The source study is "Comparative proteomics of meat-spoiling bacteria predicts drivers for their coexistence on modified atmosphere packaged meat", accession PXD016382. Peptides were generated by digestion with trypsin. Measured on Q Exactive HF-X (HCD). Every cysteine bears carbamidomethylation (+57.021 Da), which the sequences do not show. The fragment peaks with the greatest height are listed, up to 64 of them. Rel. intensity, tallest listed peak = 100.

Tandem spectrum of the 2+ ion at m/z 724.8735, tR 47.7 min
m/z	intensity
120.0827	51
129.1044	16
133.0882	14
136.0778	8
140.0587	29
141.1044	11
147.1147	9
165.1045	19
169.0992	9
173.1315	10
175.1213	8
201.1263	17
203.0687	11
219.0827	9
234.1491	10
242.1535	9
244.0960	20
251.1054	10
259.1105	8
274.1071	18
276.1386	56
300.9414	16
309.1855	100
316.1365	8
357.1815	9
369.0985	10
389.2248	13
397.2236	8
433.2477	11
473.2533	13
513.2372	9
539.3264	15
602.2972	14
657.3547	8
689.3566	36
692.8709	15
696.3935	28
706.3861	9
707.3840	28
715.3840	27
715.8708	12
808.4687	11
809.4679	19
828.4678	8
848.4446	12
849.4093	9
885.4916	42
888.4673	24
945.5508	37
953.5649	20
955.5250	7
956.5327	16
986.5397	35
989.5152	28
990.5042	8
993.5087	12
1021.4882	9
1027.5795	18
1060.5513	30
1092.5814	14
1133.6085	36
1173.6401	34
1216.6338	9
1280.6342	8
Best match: APM[Oxidation]FTGIIEGSGPR (confidence 99%)
PTMs: oxidation on M3 | Mass error: +13.4 ppm | Explained intensity: 30% | Bond coverage: 10 of 13 | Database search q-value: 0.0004 | Protein's organism: Brochothrix thermosphacta | Measured neutral mass: 1447.732 Da | Residues the ladder does not order: G10-P13
What each peak is:
immonium F: 120.08
a2: 141.10
b2: 169.10
y1: 175.12
EGS internal: 274.11
b3: 316.14
y5: 473.25
y6: 602.30
y13-CH4SO 2+: 657.35
y13 2+: 689.36
precursor-CH4SO 2+: 692.87
y7: 715.38
precursor-H2O 2+: 715.87
y8: 828.47
y9: 885.49
y10: 986.54
y11: 1133.61